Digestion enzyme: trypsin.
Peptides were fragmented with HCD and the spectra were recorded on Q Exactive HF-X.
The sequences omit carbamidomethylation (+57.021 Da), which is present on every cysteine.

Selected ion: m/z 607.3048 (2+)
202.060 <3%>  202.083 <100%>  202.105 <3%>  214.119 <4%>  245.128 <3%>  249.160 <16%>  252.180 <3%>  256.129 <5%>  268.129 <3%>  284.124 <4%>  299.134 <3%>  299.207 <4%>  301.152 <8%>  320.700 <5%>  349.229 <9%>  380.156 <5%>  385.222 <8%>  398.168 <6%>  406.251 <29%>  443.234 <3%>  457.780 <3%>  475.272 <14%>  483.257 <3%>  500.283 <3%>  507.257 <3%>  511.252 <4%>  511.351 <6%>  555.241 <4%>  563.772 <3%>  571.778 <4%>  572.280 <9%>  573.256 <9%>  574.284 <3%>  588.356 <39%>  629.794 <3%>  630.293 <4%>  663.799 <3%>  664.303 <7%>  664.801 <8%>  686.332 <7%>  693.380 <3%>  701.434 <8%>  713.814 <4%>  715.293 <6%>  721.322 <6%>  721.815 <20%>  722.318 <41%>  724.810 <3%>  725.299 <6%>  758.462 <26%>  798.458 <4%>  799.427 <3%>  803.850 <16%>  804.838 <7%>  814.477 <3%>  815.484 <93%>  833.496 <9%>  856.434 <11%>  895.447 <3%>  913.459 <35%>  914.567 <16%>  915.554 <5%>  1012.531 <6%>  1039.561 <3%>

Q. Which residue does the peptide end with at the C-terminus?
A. R (arginine).

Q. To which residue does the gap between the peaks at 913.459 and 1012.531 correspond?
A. The two peaks differ by 99.072; this matches valine (V), residue mass 99.068.

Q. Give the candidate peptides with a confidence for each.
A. SNVGGLLS(+79.97)PQR(+6.02) (99%)

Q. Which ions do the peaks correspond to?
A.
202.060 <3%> [?]  202.083 <100%> [b2]  202.105 <3%> [?]  214.119 <4%> [internal-NV]  245.128 <3%> [?]  249.160 <16%> [?]  252.180 <3%> [?]  256.129 <5%> [?]  268.129 <3%> [?]  284.124 <4%> [b3-NH3]  299.134 <3%> [?]  299.207 <4%> [?]  301.152 <8%> [b3]  320.700 <5%> [?]  349.229 <9%> [?]  380.156 <5%> [?]  385.222 <8%> [?]  398.168 <6%> [b5-NH3]  406.251 <29%> [y3]  443.234 <3%> [?]  457.780 <3%> [y9-H3PO4(2+)]  475.272 <14%> [y4-H3PO4]  483.257 <3%> [?]  500.283 <3%> [?]  507.257 <3%> [?]  511.252 <4%> [b6-NH3]  511.351 <6%> [?]  555.241 <4%> [y4-H2O]  563.772 <3%> [?]  571.778 <4%> [?]  572.280 <9%> [?]  573.256 <9%> [y4]  574.284 <3%> [?]  588.356 <39%> [y5-H3PO4]  629.794 <3%> [?]  630.293 <4%> [?]  663.799 <3%> [?]  664.303 <7%> [?]  664.801 <8%> [?]  686.332 <7%> [y5]  693.380 <3%> [?]  701.434 <8%> [y6-H3PO4]  713.814 <4%> [?]  715.293 <6%> [?]  721.322 <6%> [?]  721.815 <20%> [?]  722.318 <41%> [?]  724.810 <3%> [?]  725.299 <6%> [?]  758.462 <26%> [y7-H3PO4]  798.458 <4%> [?]  799.427 <3%> [y6]  803.850 <16%> [?]  804.838 <7%> [?]  814.477 <3%> [?]  815.484 <93%> [y8-H3PO4]  833.496 <9%> [?]  856.434 <11%> [y7]  895.447 <3%> [y8-H2O]  913.459 <35%> [y8]  914.567 <16%> [?]  915.554 <5%> [?]  1012.531 <6%> [y9]  1039.561 <3%> [?]

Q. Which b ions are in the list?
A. b2 and b3.

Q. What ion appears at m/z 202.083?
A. Peak at m/z 202.083, assigned b2: the first 2 residues (SN), charge 1+.

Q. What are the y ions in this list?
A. y3, y4, y5, y6, y7, y8 and y9.